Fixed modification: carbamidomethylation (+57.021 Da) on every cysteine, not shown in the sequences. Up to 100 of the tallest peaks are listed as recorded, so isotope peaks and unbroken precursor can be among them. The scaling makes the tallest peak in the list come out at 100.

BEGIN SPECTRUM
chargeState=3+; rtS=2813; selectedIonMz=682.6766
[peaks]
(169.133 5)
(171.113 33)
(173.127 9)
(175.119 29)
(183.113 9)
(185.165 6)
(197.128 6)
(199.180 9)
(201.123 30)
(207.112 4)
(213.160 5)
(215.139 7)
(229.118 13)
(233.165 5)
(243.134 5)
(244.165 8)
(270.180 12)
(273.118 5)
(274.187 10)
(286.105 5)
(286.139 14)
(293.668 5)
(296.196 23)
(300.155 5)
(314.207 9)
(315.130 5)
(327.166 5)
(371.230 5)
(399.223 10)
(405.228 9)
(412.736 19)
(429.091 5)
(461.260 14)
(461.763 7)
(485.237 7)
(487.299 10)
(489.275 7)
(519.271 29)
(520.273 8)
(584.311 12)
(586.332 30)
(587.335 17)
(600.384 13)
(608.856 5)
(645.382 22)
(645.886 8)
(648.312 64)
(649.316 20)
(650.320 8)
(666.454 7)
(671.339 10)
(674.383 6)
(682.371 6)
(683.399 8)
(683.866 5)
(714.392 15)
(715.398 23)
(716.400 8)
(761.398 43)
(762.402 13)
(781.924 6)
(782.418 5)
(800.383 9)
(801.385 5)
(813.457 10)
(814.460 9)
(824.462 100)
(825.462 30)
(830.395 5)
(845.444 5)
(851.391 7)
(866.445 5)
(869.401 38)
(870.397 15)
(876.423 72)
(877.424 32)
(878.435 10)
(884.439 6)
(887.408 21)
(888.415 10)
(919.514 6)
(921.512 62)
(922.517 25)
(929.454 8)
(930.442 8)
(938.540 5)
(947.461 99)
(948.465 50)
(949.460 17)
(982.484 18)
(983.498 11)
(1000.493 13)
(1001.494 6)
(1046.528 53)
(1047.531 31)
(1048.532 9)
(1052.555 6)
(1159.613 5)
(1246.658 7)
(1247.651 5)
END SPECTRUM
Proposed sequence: VAVEGQSESIVADIENMVR (very high, 99%)
PTMs: none; Chemical formula: C85H144N24O32S; Precursor mass error: -1.0 ppm; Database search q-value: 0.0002
Peak annotations: 947.461 y8 | 876.423 y7 | 648.312 y5 | 1046.528 y9 | 948.465 y8 13C | 761.398 y6 | 869.401 b9-H2O | 171.113 b2 | 877.424 y7 13C | 1047.531 y9 13C | 201.123 internal-SI | 519.271 y4 | 175.119 y1 | 887.408 b9 | 649.316 y5 13C | 982.484 b10-H2O | 949.460 y8 13C2 | 870.397 b9-H2O 13C | 286.139 internal-VEG | 1000.493 b10 | 762.402 y6 13C | 229.118 internal-VE | 270.180 b3 | 274.187 y2 | 888.415 b9 13C | 671.339 b7 | 399.223 b4 | 173.127 internal-SI-CO | 800.383 b8 | 1048.532 y9 13C2 | 183.113 internal-SI-H2O | 405.228 y3 | 650.320 y5 13C2 | 520.273 y4 13C | 930.442 y8-NH3 | 929.454 y8-H2O | 215.139 internal-IE-CO | 185.165 internal-IV-CO | 1001.494 b10 13C | 801.385 b8 13C | 213.160 internal-IV | 243.134 internal-IE | 315.130 internal-EGQ | 1159.613 y10 | 273.118 internal-GQS | 300.155 internal-AVE | 371.230 a4

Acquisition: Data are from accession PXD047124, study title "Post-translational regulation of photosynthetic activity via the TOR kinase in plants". This one is from Nicotiana benthamiana. For digestion, trypsin was used. Fragmentation: HCD; instrument: Q Exactive.